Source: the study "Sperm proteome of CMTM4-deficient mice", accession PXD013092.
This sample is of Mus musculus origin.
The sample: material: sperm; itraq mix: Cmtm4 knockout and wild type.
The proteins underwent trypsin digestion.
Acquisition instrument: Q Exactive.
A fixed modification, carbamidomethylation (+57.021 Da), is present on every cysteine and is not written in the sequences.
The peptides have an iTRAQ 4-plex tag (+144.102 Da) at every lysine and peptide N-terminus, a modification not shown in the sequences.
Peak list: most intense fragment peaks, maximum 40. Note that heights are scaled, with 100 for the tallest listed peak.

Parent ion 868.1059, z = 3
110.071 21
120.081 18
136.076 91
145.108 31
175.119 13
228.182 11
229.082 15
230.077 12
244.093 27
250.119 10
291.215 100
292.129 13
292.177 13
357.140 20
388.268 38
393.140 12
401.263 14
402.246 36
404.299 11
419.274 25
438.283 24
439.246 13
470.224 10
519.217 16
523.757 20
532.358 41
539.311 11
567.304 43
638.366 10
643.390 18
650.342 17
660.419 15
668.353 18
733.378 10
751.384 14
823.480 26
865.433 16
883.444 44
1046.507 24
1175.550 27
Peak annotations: y1+ +K = 291.215, y2+ +Q = 419.274, y3+ +L = 532.358, y4+ +Q = 660.419, y5+ +Y = 823.480, b1+ +F = 292.177, b2+ +F = 439.246, b3+ +Q = 567.304, b4+ +T = 668.353, b6+ +TN = 883.444, b7+ +Y = 1046.507, b8+ +E = 1175.550, y2-H2O+ = 401.263, y2-NH3+ = 402.246, y4-NH3+ = 643.390, b4-H2O+ = 650.342, b5-H2O+ = 751.384, b6-H2O+ = 865.433, a3+ = 539.311, int(DN) = 230.077, int(YQ) = 292.129, int(DNY) = 393.140, imm(F) = 120.081, imm(Y) = 136.076, tag ion = 145.108
Leading candidate: FFQTTNYELVDNYYQLQK
Probability: 0.99
Elemental formula: C116[13C]6H176N26[15N]2O35
Calculated monoisotopic mass: 2601.2995 Da
Cleavages seen: 12 of 17
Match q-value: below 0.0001
Neutral mass: 2601.296 Da
Order not fixed by the main ion series: T5-N6, L9-Y13